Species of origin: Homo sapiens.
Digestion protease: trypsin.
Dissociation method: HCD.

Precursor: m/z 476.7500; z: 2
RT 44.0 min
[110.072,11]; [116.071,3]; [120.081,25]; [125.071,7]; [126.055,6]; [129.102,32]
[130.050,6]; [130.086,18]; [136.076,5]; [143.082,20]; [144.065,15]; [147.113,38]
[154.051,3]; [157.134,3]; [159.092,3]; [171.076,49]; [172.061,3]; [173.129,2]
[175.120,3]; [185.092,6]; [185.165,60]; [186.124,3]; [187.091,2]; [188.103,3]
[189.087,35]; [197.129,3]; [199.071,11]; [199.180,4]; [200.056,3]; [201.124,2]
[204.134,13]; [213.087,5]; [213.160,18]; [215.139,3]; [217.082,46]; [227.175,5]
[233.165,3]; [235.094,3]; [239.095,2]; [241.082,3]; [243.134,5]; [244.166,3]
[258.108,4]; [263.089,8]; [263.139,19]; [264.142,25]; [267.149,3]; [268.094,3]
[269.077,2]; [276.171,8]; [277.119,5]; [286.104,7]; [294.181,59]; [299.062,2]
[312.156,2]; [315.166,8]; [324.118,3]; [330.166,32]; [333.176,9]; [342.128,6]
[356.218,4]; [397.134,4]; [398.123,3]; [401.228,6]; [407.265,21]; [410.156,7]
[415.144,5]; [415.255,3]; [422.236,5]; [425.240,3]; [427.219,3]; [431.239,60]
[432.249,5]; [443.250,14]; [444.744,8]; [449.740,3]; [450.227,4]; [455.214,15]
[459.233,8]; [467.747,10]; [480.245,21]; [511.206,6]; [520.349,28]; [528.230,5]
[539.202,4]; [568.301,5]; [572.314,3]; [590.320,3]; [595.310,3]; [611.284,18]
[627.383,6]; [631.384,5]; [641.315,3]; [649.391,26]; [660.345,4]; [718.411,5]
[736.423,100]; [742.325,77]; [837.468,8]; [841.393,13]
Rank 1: N(deam)TSELLFK
Posterior probability: 0.99
Also possible: none
Modifications: deamidation on N1
Molecular formula: C43H69N9O15
Theoretical neutral mass: 951.4913 Da
Bond coverage: 7 of 7
Residues whose order the peaks leave open: none
Fragment assignments:
immonium F 120.081
y1-18 129.102
y1-17 130.086
y1 147.113
a2 189.087
b2-18 199.071
b2-17 200.056
b2 217.082
y2-18 276.171
b3-18 286.104
y2 294.181
int. SEL-18 312.156
int. SEL 330.166
int. ELL 356.218
y3 407.265
b4-18 415.144
int. SELL 443.250
precursor-18(2+) 467.747
y4 520.349
b5-18 528.230
y5-18 631.384
b6-18 641.315
y5 649.391
y6-18 718.411
y6 736.423
y7 837.468